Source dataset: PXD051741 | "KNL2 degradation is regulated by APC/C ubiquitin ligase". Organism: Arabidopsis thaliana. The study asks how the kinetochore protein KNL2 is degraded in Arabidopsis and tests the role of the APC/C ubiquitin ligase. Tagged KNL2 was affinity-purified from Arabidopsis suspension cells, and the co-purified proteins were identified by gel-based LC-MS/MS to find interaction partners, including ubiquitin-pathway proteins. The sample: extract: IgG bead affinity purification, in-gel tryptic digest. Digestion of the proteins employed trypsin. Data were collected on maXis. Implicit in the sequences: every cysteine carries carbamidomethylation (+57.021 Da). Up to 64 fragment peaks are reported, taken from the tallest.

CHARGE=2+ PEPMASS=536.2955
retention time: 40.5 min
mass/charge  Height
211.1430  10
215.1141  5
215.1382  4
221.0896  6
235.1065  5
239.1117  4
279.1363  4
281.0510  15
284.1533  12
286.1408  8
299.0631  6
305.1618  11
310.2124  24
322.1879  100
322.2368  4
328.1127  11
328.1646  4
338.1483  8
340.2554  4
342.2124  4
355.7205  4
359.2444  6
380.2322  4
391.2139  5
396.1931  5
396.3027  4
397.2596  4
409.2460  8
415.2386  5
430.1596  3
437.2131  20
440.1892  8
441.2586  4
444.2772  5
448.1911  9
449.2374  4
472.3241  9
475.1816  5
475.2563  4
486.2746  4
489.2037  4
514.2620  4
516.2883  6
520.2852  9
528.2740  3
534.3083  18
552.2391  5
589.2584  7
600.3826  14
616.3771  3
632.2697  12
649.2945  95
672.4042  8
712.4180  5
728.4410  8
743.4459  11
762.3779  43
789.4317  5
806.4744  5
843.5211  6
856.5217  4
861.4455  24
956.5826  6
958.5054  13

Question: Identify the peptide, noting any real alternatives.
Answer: IPVIPDDFR [near certain]

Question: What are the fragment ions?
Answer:
| m/z | ion |
|---|---|
| 322.19 | y2 |
| 649.29 | y5 |
| 762.38 | y6 |
| 310.21 | b3 |
| 861.45 | y7 |
| 437.21 | y3 |
| 958.51 | y8 |
| 632.27 | y5-NH3 |
| 328.11 | internal PDD |
| 305.16 | y2-NH3 |
| 211.14 | b2 |
| 552.24 | y4 |
| 475.18 | internal PDDF |

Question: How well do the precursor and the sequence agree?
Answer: Theoretical m/z = 536.2953, thus error = +0.4 ppm.

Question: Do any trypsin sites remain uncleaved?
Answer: None.

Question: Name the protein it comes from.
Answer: U-box domain-containing protein 13 (PUB13, Q9SNC6), residues 253 to 261 (shared; other genes: 3).

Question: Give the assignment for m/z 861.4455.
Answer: The ion y7 accounts for m/z 861.4455: the last 7 residues (VIPDDFR), charge 1+.